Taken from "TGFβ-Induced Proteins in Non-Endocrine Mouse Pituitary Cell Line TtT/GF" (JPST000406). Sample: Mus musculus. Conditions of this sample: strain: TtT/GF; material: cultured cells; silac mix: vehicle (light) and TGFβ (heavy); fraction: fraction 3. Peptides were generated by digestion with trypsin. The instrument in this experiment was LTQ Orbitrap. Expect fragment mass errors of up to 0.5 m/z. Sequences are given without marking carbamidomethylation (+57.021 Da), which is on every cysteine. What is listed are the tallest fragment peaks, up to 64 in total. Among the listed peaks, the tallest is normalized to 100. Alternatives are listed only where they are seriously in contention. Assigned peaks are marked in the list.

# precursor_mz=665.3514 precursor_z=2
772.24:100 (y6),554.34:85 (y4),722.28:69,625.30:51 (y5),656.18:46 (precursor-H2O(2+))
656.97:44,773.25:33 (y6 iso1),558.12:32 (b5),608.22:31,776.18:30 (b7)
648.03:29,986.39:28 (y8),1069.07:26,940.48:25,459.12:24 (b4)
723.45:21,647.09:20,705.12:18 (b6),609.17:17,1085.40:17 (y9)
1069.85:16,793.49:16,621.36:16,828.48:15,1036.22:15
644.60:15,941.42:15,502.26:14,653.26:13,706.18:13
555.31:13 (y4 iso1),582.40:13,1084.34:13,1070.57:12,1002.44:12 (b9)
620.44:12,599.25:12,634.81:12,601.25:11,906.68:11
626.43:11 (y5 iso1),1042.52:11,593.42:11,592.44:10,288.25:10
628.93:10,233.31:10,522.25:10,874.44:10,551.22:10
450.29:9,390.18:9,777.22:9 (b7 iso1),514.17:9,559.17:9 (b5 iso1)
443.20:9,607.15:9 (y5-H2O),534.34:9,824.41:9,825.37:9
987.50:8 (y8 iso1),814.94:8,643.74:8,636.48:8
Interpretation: MLVDVFAPEFR(+6) (firm, 99%)
Modified residues: a heavy SILAC label on R11
Share of listed intensity explained: 43%
Bonds covered: 7 of 10
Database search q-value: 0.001
From protein: WASH complex subunit 4 (Washc4, Q3UMB9)
Residues: 993-1003
Protein's organism: Mus musculus
Observed mass: 1328.688 Da
Stretches of unproven order: M1-L2, P8-E9, F10-R11